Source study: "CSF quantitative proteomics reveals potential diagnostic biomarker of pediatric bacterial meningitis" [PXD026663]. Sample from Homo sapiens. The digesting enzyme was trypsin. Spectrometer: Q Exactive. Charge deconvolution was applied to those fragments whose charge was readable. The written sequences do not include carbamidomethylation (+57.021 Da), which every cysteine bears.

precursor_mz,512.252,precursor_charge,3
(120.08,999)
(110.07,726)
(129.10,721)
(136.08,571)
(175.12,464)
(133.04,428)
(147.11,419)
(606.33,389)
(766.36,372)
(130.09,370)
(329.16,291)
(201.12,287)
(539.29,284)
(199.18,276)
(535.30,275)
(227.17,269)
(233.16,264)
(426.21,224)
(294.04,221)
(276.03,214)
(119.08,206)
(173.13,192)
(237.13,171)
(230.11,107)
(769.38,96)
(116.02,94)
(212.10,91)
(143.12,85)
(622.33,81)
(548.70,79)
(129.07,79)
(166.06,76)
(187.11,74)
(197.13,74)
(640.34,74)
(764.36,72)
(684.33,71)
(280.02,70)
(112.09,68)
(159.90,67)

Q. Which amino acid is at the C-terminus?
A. Arginine (R)

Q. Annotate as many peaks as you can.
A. 175.12 is y1, 535.30 is y4, 606.33 is y5, 766.36 is y6, 329.16 is b3, 426.21 is b4, 539.29 is b5, 640.34 is b6, 769.38 is b7, 622.33 is b6-H2O, 112.09 is imm R-NH3, 120.08 is imm F, 133.04 is imm C(cam)

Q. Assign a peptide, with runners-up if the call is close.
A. GRDPLTECANFVR (99%)

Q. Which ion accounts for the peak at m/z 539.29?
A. The ion at m/z 539.29 is b5, corresponding to the first 5 residues (GRDPL), charge 1+.

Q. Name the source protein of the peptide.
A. Semaphorin-3G (SEMA3G, Q9NS98), residues 109 to 121.

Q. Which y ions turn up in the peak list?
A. y1, y4, y5 and y6.